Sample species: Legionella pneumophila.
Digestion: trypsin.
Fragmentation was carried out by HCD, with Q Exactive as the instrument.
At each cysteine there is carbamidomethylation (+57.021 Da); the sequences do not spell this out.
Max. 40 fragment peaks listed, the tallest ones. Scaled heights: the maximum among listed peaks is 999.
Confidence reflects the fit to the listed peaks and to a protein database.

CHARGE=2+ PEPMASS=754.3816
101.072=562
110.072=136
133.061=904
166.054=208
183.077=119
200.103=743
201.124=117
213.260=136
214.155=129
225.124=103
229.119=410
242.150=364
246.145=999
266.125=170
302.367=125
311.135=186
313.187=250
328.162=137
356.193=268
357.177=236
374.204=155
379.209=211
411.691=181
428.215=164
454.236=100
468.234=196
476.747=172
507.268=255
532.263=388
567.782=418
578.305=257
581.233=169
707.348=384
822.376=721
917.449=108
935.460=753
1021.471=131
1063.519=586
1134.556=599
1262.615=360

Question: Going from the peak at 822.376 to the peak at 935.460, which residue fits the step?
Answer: The step is 113.084; leucine or isoleucine (L/I) has residue mass 113.084 and matches it.

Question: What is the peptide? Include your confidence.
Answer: LQHQAEDLQAQLN - 0.99

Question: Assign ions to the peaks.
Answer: imm(Q) = 101.072; imm(H) = 110.072; y1 = 133.061; int QA = 200.103; a2 = 214.155; b2-NH3 = 225.124; y2-NH3 = 229.119; b2 = 242.150; y2 = 246.145; int QH = 266.125; int LQA = 313.187; int QAQ = 328.162; y3-H2O = 356.193; y3-NH3 = 357.177; y3 = 374.204; b3 = 379.209; b7(2+) = 411.691; y4-NH3 = 428.215; b8(2+) = 468.234; b4 = 507.268; b9(2+) = 532.263; b10(2+) = 567.782; b5 = 578.305; b6 = 707.348; b7 = 822.376; b8-H2O = 917.449; b8 = 935.460; b9 = 1063.519; b10 = 1134.556; b11 = 1262.615